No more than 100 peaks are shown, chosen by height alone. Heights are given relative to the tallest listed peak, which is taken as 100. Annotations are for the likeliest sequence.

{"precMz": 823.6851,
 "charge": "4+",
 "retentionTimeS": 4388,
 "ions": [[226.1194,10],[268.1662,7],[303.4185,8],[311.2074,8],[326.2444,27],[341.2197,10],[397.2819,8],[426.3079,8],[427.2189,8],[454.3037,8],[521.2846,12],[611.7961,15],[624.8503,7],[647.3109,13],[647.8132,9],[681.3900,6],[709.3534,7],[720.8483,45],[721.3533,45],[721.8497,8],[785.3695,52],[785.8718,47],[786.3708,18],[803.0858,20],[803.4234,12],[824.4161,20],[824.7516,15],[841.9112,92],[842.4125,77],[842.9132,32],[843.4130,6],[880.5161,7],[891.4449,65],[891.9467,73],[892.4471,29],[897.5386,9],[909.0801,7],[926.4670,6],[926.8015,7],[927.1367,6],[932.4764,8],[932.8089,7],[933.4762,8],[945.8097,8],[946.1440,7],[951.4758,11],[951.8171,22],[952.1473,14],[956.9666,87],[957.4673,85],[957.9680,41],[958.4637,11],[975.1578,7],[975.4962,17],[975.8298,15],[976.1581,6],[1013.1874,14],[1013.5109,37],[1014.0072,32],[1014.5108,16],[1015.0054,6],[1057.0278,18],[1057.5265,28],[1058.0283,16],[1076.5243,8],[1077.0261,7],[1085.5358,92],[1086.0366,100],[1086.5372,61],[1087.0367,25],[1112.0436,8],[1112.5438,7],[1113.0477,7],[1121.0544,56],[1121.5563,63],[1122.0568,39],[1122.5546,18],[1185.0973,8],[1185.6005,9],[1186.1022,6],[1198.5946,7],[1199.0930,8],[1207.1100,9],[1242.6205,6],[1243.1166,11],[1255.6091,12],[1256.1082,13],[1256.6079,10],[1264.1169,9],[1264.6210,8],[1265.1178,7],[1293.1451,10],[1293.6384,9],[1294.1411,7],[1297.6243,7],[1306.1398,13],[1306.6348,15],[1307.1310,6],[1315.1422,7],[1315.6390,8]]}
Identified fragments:
521.2846 → y4
611.7961 → y10^2
647.3109 → y11^2 +A
720.8483 → y12^2 +F
785.3695 → y13^2 +E
841.9112 → y14^2 +L
891.4449 → y15^2 +V
956.9666 → y16^2 +M
1013.5109 → y17^2 +L
1057.0278 → y18^2 +S
1085.5358 → y19^2 +G
1121.0544 → y20^2 +A
1264.1169 → y22^2 +DK(carb)
326.2444 → b3 +VLL
397.2819 → b4 +A
454.3037 → b5 +G
880.5161 → b9
1076.5243 → y19-H2O^2
1112.0436 → y20-H2O^2
1255.6091 → y22-NH3^2
1306.1398 → y23-NH3^2
624.8503 → b13-H2O^2
681.3900 → b14-H2O^2
426.3079 → a5
226.1194 → AGP internal
268.1662 → GPL internal
427.2189 → PLTD internal
647.8132 → y11^2 iso1
721.3533 → y12^2 iso1
721.8497 → y12^2 iso2
785.8718 → y13^2 iso1
786.3708 → y13^2 iso2
842.4125 → y14^2 iso1
842.9132 → y14^2 iso2
843.4130 → y14^2 iso3
891.9467 → y15^2 iso1
892.4471 → y15^2 iso2
957.4673 → y16^2 iso1
957.9680 → y16^2 iso2
958.4637 → y16^2 iso3
1014.0072 → y17^2 iso1
1014.5108 → y17^2 iso2
1015.0054 → y17^2 iso3
1057.5265 → y18^2 iso1
1058.0283 → y18^2 iso2
1077.0261 → y19-H2O^2 iso1
1086.0366 → y19^2 iso1
1086.5372 → y19^2 iso2
1087.0367 → y19^2 iso3
1112.5438 → y20-H2O^2 iso1
1113.0477 → y20-H2O^2 iso2
1121.5563 → y20^2 iso1
1122.0568 → y20^2 iso2
1122.5546 → y20^2 iso3
1256.1082 → y22-NH3^2 iso1
1256.6079 → y22-NH3^2 iso2
1264.6210 → y22^2 iso1
1265.1178 → y22^2 iso2
1306.6348 → y23-NH3^2 iso1
1307.1310 → y23-NH3^2 iso2
Putative peptide: VLLAGPLTDK(carb)AGSLMVLEFASREEAEQFAR, probability 90%
Bond coverage: 17 of 29
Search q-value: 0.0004

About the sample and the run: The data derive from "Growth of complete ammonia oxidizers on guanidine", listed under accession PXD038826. Organism of origin: Candidatus Nitrospira inopinata. Peptides were generated by digestion with trypsin. Acquisition details: instrument Q Exactive HF, fragmentation HCD.